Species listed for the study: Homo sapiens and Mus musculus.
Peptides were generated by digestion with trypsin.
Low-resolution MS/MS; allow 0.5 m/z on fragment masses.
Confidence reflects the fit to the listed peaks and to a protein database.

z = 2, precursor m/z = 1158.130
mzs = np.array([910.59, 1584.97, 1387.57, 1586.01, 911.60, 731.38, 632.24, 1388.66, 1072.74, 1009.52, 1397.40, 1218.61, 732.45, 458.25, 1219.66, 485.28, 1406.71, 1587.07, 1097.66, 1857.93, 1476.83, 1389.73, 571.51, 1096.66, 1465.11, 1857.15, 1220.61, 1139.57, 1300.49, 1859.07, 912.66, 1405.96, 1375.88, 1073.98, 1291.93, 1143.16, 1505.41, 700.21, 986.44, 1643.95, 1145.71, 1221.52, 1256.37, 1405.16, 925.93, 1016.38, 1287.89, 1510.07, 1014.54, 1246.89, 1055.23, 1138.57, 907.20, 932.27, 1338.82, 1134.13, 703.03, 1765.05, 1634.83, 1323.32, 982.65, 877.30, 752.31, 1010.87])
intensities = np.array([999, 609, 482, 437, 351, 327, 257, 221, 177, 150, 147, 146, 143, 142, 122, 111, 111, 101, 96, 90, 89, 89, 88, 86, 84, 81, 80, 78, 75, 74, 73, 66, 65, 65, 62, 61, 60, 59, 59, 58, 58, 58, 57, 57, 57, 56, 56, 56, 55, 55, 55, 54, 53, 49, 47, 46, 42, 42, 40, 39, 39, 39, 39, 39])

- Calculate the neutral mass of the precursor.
  2314.245 Da; that is (m/z − 1.00728) times 2.

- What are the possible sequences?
  [Carbamyl]-QLAEFVPLDYSVPIEIPTIK [0.90]

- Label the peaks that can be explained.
  458.25 = y4; 485.28 = b4; 571.51 = y5; 632.24 = b5; 731.38 = b6; 732.45 = b6 isotope; 910.59 = y8; 911.60 = y8 isotope; 1009.52 = y9; 1072.74 = y19^2; 1096.66 = y10; 1387.57 = b12-H2O; 1584.97 = y14; 1586.01 = y14 isotope

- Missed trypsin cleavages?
  No site was missed.